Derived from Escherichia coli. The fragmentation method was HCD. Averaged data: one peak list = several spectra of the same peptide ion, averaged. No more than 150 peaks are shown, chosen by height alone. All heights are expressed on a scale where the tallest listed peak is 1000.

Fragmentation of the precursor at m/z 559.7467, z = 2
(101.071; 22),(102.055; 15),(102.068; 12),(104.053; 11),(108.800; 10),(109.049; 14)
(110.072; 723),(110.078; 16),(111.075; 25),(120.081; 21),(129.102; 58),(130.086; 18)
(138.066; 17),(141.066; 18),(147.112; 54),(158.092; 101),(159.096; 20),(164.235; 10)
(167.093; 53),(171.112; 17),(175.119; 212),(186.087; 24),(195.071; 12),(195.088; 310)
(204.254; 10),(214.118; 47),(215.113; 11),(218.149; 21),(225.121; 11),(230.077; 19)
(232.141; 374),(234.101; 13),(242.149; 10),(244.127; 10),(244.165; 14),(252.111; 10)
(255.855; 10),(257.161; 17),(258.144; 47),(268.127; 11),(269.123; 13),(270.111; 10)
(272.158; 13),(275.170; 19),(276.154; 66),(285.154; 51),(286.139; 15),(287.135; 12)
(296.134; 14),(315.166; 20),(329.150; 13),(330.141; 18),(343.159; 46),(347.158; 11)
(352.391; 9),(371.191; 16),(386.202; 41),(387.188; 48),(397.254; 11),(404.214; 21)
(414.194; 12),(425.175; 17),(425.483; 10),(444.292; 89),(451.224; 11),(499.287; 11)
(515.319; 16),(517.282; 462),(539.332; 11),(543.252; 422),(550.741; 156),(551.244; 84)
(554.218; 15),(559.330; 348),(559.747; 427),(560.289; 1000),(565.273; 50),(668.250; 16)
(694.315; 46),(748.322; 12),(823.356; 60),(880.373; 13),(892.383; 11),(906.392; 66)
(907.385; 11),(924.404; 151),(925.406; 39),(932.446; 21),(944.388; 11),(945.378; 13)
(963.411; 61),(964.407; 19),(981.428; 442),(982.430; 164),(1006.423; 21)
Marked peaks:
- 175.119: y1 +R
- 451.224: y3 +FE
- 565.273: y4 +N
- 694.315: y5 +E
- 823.356: y6 +E
- 924.404: y7 +T
- 981.428: y8 +G
- 195.088: b2 +HG
- 296.134: b3 +T
- 425.175: b4 +E
- 554.218: b5 +E
- 944.388: b8 +NFE
- 158.092: y1-NH3
- 287.135: y2-NH3
- 906.392: y7-H2O
- 963.411: y8-H2O
- 167.093: a2
- 550.741: precursor-H2O^2
- 559.747: precursor^2
- 102.055: imm(E)
- 110.072: imm(H)
- 120.081: imm(F)
- 111.075: imm(H)+i
- 159.096: y1-NH3+i
- 551.244: precursor-H2O^2+i
- 907.385: y7-H2O+i
- 925.406: y7+i
- 945.378: b8+i
- 964.407: y8-H2O+i
- 982.430: y8+i
Candidate: HGTEENFER
Assignment confidence: near certain
Calculated monoisotopic mass: 1117.4789 Da
Intensity explained: 46%
Cleavages seen: 7 of 8
Organism: Escherichia coli
Stretches of unproven order: F7-E8